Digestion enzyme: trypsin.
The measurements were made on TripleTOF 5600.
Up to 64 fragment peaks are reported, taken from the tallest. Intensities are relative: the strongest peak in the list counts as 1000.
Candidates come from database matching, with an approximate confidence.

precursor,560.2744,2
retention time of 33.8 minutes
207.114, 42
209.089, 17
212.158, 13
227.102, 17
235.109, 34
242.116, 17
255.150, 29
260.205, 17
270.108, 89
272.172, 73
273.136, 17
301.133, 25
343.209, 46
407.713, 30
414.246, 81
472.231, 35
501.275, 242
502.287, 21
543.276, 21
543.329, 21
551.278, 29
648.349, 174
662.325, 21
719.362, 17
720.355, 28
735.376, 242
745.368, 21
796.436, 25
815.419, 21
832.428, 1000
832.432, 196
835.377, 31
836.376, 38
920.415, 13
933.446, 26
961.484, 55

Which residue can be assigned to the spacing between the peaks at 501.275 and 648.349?
Here the gap is 147.074, a match for phenylalanine (F) with its residue mass of 147.068.

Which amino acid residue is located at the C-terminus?
Arginine, symbol R.

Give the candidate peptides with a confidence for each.
GTEPSFSAAPR, probability 0.99

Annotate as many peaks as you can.
207.114  internal SF-CO
227.102  internal EP
235.109  internal SF
270.108  b3-H2O+
272.172  y2+
343.209  y3+
407.713  y8-H2O++
414.246  y4+
472.231  y9-H2O++
501.275  y5+
551.278  parent-H2O++
648.349  y6+
735.376  y7+
832.432  y8+
961.484  y9+

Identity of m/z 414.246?
That's y4+ at m/z 414.246, in other words the last 4 residues (AAPR), charge 1+.

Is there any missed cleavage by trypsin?
Zero.